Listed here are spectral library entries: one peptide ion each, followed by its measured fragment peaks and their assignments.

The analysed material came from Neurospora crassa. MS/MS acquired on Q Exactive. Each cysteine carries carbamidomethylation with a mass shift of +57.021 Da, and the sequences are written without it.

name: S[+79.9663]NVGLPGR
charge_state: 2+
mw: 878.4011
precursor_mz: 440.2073
mz: [102.0556, 105.0340, 110.0717, 112.0512, 112.0875, 115.0870, 116.0712, 129.1026, 130.0501, 130.0867, 136.0620, 136.0757, 147.1127, 155.0816, 158.0929, 167.0817, 168.0655, 175.1193, 181.0963, 184.0724, 207.9589, 238.1192, 240.1346, 241.0815, 244.1660, 255.1451, 259.0940, 266.1140, 272.1708, 283.1410, 312.1646, 313.1888, 329.1938, 341.1884, 392.2340, 438.2452, 442.2786, 499.2987, 513.3130, 539.2820]
intensity: [10, 27, 22, 14, 18, 11, 11, 100, 16, 11, 73, 14, 14, 10, 16, 14, 13, 82, 12, 32, 16, 18, 13, 12, 11, 19, 18, 20, 13, 20, 15, 14, 34, 14, 11, 10, 10, 47, 20, 19]
ann: [null, null, null, null, "immonium R-NH3", null, null, null, null, null, null, null, null, null, "y1-NH3", null, null, "y1", null, "b2-H3PO4", null, null, null, null, null, null, null, null, null, "b3-H3PO4", "y3-NH3", null, "y3", null, null, null, "y4", "y5", null, null]
Conf.: 0.99